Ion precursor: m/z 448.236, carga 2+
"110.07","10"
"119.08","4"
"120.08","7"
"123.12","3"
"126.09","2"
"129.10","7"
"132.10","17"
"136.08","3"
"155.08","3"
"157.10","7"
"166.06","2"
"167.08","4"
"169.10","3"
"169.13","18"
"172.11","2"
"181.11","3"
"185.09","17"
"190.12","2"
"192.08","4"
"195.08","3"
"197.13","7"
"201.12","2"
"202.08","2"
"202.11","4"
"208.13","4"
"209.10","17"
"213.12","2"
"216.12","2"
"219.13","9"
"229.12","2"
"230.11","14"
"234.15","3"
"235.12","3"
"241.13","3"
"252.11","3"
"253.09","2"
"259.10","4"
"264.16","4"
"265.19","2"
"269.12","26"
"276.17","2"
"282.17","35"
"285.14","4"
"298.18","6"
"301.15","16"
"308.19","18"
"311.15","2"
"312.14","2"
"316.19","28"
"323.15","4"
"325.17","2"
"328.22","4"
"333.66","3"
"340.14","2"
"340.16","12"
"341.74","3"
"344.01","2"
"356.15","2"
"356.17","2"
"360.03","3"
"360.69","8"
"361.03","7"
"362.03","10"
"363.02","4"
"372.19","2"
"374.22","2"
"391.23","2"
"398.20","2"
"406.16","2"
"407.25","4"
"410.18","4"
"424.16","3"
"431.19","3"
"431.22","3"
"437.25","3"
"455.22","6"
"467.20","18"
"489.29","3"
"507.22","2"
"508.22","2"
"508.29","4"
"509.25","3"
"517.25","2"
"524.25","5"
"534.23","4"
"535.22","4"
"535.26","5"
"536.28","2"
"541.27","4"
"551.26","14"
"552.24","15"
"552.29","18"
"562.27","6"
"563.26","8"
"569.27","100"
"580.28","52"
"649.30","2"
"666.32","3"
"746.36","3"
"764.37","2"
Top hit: AHNSGLPSL - very strong
Molecular formula: C38H62N12O13 | Calculated mass: 894.4559 Da | Bond coverage: 7 of 8 | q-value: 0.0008 | Protein: Stromal interaction molecule 2 (STIM2, Q9P246) | Species: Homo sapiens | Measured neutral mass: 894.457 Da | Residues whose order the peaks leave open: A1-H2
Marked peaks:
132.10,y(1)
219.13,y(2)
316.19,y(3)
209.10,b(2)
323.15,b(3)
410.18,b(4)
467.20,b(5)
580.28,b(6)
764.37,b(8)
201.12,y(2)-H2O
298.18,y(3)-H2O
562.27,b(6)-H2O
563.26,b(6)-NH3
746.36,b(8)-H2O
181.11,a(2)
552.29,a(6)
259.10,int(NSG)
372.19,int(NSGL)
110.07,H immonium

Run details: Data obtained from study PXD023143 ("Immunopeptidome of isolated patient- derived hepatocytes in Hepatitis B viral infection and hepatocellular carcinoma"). The sample derives from Homo sapiens. The sample: extract: HLA-I bound peptides (immunoprecipitation). No digest: the peptides were measured without adding a protease. Peptides were fragmented with HCD and the spectra were recorded on Orbitrap Fusion Lumos.